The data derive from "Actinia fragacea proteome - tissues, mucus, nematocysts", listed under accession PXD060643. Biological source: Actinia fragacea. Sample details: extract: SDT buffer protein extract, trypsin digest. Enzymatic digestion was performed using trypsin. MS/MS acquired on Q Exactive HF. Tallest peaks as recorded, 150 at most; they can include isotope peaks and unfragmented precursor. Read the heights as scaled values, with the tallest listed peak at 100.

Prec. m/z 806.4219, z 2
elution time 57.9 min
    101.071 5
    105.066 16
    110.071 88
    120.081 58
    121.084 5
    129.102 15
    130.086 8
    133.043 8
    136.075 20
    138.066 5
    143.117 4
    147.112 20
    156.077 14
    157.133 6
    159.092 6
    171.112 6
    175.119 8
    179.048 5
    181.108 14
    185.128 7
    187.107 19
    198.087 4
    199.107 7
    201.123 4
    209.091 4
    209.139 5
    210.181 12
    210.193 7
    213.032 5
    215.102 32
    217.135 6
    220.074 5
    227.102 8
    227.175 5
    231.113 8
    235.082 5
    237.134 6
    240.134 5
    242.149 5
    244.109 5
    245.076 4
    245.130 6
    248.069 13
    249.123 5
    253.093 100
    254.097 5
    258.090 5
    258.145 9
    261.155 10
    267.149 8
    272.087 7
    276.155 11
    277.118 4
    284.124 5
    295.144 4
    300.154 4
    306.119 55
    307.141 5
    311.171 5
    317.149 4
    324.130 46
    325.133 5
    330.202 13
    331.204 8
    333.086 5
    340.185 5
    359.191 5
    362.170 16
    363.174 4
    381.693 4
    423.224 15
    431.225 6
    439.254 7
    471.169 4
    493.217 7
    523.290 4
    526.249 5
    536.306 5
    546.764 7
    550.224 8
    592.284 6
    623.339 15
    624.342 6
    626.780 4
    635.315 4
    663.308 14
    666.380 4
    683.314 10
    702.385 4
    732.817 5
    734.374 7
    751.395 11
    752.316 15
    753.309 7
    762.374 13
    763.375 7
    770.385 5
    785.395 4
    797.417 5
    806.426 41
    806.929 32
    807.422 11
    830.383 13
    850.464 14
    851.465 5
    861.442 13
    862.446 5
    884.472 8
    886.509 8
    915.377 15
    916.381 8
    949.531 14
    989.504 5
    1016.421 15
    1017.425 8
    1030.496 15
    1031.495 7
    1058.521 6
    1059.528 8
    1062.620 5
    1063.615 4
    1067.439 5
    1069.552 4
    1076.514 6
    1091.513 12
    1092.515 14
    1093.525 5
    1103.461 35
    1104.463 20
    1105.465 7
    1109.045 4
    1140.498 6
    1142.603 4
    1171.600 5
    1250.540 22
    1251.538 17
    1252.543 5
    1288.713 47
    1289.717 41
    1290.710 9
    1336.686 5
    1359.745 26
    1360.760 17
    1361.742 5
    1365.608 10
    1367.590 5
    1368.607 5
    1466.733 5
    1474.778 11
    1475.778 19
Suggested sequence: HDAPEIVVQSLFEK
Match confidence: 0.99
Mods: none
Error: -0.7 ppm
Explained intensity: 51%
Protein: Calcium-binding protein LPS1-alpha-like (LOC116299632, A0A6P8IDD9)
Measured neutral mass: 1610.829 Da
Order not fixed by the main ion series: P4-E5
Identified fragments: immonium Q 101.071 | immonium H 110.071 | immonium F 120.081 | immonium F M+1 121.084 | y1-H2O 129.102 | y1-NH3 130.086 | y1 147.112 | internal-PE-CO 199.107 | internal-SL 201.123 | internal-PE-H2O 209.091 | internal-PE 227.102 | b2-H2O 235.082 | internal-FE-CO 249.123 | b2 253.093 | b2 M+1 254.097 | y2-H2O 258.145 | y2 276.155 | internal-FE 277.118 | internal-DAP 284.124 | b3-H2O 306.119 | b3 324.130 | b3 M+1 325.133 | internal-PEI 340.185 | b7++ 381.693 | y3 423.224 | b8++ 431.225 | internal-PEIV 439.254 | y4 536.306 | b5 550.224 | y5 623.339 | y5 M+1 624.342 | a6 635.315 | b6 663.308 | internal-PEIVVQ 666.380 | y6-NH3 734.374 | y6 751.395 | b7 762.374 | b7 M+1 763.375 | parent-H2O++ 797.417 | y7 850.464 | y7 M+1 851.465 | b8 861.442 | b8 M+1 862.446 | y8 949.531 | b9 989.504 | b10-H2O 1058.521 | b10-H2O M+1 1059.528 | y9 1062.620 | y9 M+1 1063.615 | b11-H2O 1171.600 | y11 1288.713 | y11 M+1 1289.717 | y11 M+2 1290.710 | b12 1336.686 | y12 1359.745 | y12 M+1 1360.760 | y13 1474.778 | y13 M+1 1475.778